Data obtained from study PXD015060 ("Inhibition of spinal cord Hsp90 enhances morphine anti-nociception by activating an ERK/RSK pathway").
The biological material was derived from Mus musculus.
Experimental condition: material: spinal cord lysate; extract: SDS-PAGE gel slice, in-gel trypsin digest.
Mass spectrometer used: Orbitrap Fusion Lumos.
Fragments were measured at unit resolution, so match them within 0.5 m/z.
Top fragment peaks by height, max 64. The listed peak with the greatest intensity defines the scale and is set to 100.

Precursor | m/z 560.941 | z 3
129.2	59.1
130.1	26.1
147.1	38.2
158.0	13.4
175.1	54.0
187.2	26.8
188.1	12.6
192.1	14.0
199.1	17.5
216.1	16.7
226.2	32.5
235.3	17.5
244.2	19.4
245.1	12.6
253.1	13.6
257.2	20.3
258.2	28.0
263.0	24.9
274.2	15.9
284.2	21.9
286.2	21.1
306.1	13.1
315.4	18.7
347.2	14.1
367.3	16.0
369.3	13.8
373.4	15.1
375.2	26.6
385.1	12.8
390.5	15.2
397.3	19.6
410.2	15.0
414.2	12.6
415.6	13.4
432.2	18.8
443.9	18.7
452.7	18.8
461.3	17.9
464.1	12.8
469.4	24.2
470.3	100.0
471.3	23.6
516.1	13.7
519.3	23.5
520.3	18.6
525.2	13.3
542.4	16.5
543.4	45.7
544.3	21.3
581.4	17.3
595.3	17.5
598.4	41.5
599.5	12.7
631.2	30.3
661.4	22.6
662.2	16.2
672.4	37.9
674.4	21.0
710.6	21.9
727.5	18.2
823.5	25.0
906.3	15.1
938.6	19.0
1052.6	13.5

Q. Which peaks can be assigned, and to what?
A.
470.3	y_4
175.1	y_1
598.4	y_5
631.2	y_11(2+)
187.2	y_3(2+)
823.5	y_7
263.0	b_2
469.4	y_8(2+) or b_9-H2O(2+)
471.3	y_4+i
674.4	y_12(2+)
315.4	b_6(2+)
595.3	y_10(2+)
542.4	b_10(2+)
274.2	y_2
373.4	y_3
1052.6	y_9
306.1	a_3
599.5	y_5+i

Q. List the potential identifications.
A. M(+15.99)DASAHDNPKQPVVR
Probability: 0.99
Alternatives: nothing close

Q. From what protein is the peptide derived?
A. WD repeat-containing protein 47 (Wdr47, Q8CGF6), residues 640 to 654.

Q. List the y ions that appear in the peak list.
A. y1, y2, y3, y4, y5, y7, y9, y10, y11 and y12.

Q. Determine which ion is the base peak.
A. The signal at m/z 470.3 is annotated y_4: the last 4 residues (PVVR), charge 1+.